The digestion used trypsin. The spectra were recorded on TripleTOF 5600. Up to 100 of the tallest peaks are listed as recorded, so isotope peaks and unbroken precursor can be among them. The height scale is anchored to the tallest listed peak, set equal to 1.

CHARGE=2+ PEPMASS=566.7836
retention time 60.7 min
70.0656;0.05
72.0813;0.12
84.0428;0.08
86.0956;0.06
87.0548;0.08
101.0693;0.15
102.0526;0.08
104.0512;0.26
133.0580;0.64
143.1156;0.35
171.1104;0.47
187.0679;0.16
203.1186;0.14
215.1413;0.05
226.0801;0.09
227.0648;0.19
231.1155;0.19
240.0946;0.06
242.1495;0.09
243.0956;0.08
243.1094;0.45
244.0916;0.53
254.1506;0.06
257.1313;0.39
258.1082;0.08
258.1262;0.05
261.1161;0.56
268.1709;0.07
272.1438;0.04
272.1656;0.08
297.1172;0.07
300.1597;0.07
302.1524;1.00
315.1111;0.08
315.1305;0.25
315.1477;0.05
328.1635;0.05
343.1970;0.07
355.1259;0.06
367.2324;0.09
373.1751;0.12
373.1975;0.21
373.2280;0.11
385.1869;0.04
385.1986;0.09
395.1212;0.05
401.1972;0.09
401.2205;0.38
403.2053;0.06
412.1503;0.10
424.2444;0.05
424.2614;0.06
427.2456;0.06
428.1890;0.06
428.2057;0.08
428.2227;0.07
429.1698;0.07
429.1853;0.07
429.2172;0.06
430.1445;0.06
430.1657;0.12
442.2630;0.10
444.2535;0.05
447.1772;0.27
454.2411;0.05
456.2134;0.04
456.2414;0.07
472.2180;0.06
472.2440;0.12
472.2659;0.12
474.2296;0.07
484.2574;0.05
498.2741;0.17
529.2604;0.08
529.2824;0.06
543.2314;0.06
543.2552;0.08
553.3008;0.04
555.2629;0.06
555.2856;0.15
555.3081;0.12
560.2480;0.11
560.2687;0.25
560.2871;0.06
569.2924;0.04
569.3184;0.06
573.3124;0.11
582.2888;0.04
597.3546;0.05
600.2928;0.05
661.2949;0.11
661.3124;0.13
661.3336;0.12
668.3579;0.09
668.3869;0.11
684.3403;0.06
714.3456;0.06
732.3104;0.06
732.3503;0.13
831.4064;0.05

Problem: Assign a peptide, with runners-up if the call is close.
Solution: AVMVATLGEQN (secure)

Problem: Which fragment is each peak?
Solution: immonium V at 72.0813 | immonium E-H2O at 84.0428 | immonium L/I at 86.0956 | immonium N at 87.0548 | immonium Q at 101.0693 | immonium E at 102.0526 | immonium M at 104.0512 | y1 at 133.0580 | a2 at 143.1156 | b2 at 171.1104 | internal GE at 187.0679 | internal VM-CO at 203.1186 | internal TL at 215.1413 | internal VM at 231.1155 | internal EQ-H2O at 240.0946 | y2-H2O at 243.1094 | y2-NH3 at 244.0916 | internal EQ at 258.1082 | y2 at 261.1161 | internal GEQ-H2O at 297.1172 | internal LGE at 300.1597 | b3 at 302.1524 | internal GEQ at 315.1305 | internal ATLG at 343.1970 | a4 at 373.2280 | internal TLGE at 401.1972 | b4 at 401.2205 | internal MVAT at 403.2053 | internal LGEQ at 428.2057 | y4-H2O at 429.1698 | y4-NH3 at 430.1657 | y4 at 447.1772 | b5-H2O at 454.2411 | b5 at 472.2659 | y5-NH3 at 543.2314 | b6-H2O at 555.2856 | y5 at 560.2687 | b6 at 573.3124 | y6 at 661.3124 | b7-H2O at 668.3869 | y7-H2O at 714.3456 | y7 at 732.3503 | y8 at 831.4064

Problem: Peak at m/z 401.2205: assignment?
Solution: The peak at m/z 401.2205 comes from b4, that is, the first 4 residues (AVMV), charge 1+.